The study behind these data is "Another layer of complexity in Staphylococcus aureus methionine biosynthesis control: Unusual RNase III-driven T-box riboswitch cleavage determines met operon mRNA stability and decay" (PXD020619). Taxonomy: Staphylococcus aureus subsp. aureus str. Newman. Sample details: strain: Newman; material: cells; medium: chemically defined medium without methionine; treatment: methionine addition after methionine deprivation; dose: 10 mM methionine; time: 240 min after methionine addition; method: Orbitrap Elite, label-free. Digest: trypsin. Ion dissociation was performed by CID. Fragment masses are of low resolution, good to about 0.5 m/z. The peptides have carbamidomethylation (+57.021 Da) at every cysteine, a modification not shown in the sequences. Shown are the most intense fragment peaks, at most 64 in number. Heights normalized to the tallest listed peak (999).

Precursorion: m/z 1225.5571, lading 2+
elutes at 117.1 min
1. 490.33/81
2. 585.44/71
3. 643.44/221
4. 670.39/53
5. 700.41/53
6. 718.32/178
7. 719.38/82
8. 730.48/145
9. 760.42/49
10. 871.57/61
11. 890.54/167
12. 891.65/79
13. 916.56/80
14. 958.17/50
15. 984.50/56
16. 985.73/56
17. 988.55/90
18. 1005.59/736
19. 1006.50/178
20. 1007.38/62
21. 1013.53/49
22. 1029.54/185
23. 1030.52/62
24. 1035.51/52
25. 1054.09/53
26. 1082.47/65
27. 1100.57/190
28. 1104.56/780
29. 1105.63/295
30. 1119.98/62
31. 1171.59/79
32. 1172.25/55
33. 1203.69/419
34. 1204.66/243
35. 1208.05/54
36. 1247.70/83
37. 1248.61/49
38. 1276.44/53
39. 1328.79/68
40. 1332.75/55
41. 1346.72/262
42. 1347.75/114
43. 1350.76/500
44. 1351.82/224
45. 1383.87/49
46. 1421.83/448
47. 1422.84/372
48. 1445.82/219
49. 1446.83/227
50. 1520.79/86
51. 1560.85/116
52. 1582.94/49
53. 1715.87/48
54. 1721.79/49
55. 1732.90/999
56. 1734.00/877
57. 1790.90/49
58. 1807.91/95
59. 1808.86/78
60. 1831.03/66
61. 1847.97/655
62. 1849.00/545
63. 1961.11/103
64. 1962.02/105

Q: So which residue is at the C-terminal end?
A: Lysine (K)

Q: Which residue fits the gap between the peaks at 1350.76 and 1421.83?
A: It works out to 71.07, which fits alanine (A) (residue mass 71.04).

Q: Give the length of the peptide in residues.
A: It contains 23 residues.

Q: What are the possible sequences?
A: ASAEMIDPDVAFVVDCSPANDVK
Match probability: 90%
Could also be: nothing close

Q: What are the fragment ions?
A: y16 at 1732.90 | y16 isotope at 1734.00 | y10 at 1104.56 | y9 at 1005.59 | y17 at 1847.97 | y17 isotope at 1849.00 | y12 at 1350.76 | y13 at 1421.83 | y11 at 1203.69 | y13 isotope at 1422.84 | y10 isotope at 1105.63 | b13 at 1346.72 | y11 isotope at 1204.66 | b14 isotope at 1446.83 | y12 isotope at 1351.82 | y6 at 643.44 | b14 at 1445.82 | b11 at 1100.57 | b10 at 1029.54 | b7 at 718.32 | y9 isotope at 1006.50 | y8 at 890.54 | y7 at 730.48 | b15 at 1560.85 | b13 isotope at 1347.75 | y18 isotope at 1962.02 | y18 at 1961.11 | b17 at 1807.91 | y9-NH3 at 988.55 | y14 at 1520.79 | b12 at 1247.70 | b7 isotope at 719.38 | b5 at 490.33 | y8 isotope at 891.65 | b17 isotope at 1808.86 | b6-H2O at 585.44 | b13-H2O at 1328.79 | y17-NH3 at 1831.03 | b11-H2O at 1082.47 | b10 isotope at 1030.52 | y12-H2O at 1332.75 | b7-H2O at 700.41 | b17-NH3 at 1790.90 | b12 isotope at 1248.61 | y16-NH3 at 1715.87

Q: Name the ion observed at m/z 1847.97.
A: The peak at m/z 1847.97 is assigned to y17, which represents the last 17 residues (DPDVAFVVDCSPANDVK), charge 1+.